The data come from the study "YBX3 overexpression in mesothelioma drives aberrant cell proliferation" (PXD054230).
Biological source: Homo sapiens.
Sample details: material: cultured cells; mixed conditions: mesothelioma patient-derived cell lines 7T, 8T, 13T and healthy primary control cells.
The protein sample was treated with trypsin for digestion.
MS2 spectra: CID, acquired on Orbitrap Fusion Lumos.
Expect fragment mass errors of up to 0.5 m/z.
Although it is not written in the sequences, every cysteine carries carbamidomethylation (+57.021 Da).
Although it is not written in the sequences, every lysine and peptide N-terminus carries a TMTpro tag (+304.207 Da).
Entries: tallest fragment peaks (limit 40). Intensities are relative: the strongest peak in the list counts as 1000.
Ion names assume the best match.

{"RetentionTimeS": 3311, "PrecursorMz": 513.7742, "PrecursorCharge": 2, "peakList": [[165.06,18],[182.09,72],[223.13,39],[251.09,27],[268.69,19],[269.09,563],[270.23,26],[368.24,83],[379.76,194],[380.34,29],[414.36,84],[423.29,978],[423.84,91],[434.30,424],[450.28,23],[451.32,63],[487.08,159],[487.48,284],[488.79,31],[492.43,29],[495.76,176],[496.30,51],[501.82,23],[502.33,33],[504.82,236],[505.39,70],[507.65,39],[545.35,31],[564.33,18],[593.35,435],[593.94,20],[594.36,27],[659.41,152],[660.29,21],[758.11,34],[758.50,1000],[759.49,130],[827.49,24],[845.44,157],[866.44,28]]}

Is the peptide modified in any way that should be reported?
No, none.

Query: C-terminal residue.
Tyrosine (Y)

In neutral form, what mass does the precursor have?
Mass (neutral) 1025.534 Da, computed as (m/z − 1.00728) × 2.

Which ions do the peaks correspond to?
182.09 [y1 +Y], 269.09 [y2 +S], 368.24 [y3 +V], 496.30 [y5 +GA], 593.35 [y6 +P], 434.30 [b1 +E], 659.41 [b4 +PGA], 758.50 [b5 +V], 845.44 [b6 +S], 251.09 [y2-H2O], 827.49 [b6-H2O], 504.82 [p-H2O++], 660.29 [b4 iso1], 759.49 [b5 iso1]

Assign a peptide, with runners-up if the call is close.
EPGAVSY (0.99)

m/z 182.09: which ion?
m/z 182.09 = y1; the last residue (Y), charge 1+.

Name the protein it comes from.
Nicastrin (NCSTN, Q92542), residues 703 to 709.

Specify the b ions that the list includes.
b1, b4, b5 and b6.